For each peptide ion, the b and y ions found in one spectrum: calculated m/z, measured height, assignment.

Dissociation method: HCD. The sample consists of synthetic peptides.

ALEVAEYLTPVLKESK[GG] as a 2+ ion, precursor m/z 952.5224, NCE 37
185.128   96% "b2"
261.156   4% "y1"
314.171   81% "b3"
413.239   20% "b4"
477.230   10% "y3"
484.277   12% "b5"
605.325   62% "y4"
613.319   10% "b6"
718.409   46% "y5"
776.383   4% "b7"
817.478   4% "y6"
914.531   100% "y7"
1015.578   37% "y8"
1128.662   19% "y9"
1291.726   14% "y10"
1420.768   5% "y11"
1491.805   8% "y12"

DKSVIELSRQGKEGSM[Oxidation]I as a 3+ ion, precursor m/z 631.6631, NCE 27
132.102   1% "y1"
244.129   26% "b2"
279.137   2% "y2"
331.161   9% "b3"
423.191   1% "y4"
430.230   7% "b4"
514.790   2% "b9 2+"
543.314   2% "b5"
552.233   1% "y5"
554.774   3% "y10 2+"
611.316   8% "y11 2+"
672.356   2% "b6"
675.838   18% "y12 2+"
732.380   34% "y13 2+"
735.899   1% "b13 2+"
737.350   1% "y7"
781.914   29% "y14 2+"
785.440   2% "b7"
807.926   2% "b15 2+"
825.430   100% "y15 2+"
881.444   1% "b16 2+"

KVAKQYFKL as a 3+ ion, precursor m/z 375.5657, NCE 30
132.102   74% "y1"
214.155   5% "b4 2+"
228.171   11% "b2"
260.197   100% "y2"
299.208   26% "b3"
407.265   42% "y3"
413.745   16% "y6 2+"
427.303   16% "b4"
433.250   11% "b7 2+"
449.263   42% "y7 2+"
498.797   37% "y8 2+"
570.329   42% "y4"
698.387   16% "y5"
826.482   16% "y6"
865.493   11% "b7"
897.519   16% "y7"

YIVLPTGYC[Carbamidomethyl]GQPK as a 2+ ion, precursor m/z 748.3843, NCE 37
147.113   2% "y1"
244.166   14% "y2"
277.155   100% "b2"
376.223   20% "b3"
429.246   7% "y4"
489.307   1% "b4"
504.234   6% "y9 2+"
589.276   9% "y5"
752.340   4% "y6"
809.361   10% "y7"
910.409   11% "y8"
1007.461   39% "y9"
1120.546   6% "y10"
1219.614   4% "y11"

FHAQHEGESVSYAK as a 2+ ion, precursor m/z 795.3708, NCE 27
147.113   17% "y1"
218.150   25% "y2"
285.135   100% "b2"
356.172   42% "b3"
381.213   17% "y3"
468.245   25% "y4"
484.230   30% "b4"
485.230   5% "y9 2+"
512.218   5% "b9 2+"
553.759   10% "y10 2+"
561.752   5% "b10 2+"
567.314   5% "y5"
605.268   26% "b11 2+"
621.289   19% "b5"
653.307   55% "y12 2+"
654.346   12% "y6"
686.799   15% "b12 2+"
721.837   57% "y13 2+"
722.318   50% "b13 2+"
750.332   23% "b6"
783.388   5% "y7"
840.410   34% "y8"
936.396   12% "b8"
969.452   30% "y9"
1106.511   62% "y10"
1122.496   15% "b10"
1209.528   11% "b11"
1234.570   22% "y11"
1305.607   81% "y12"
1372.592   10% "b12"
1443.629   16% "b13"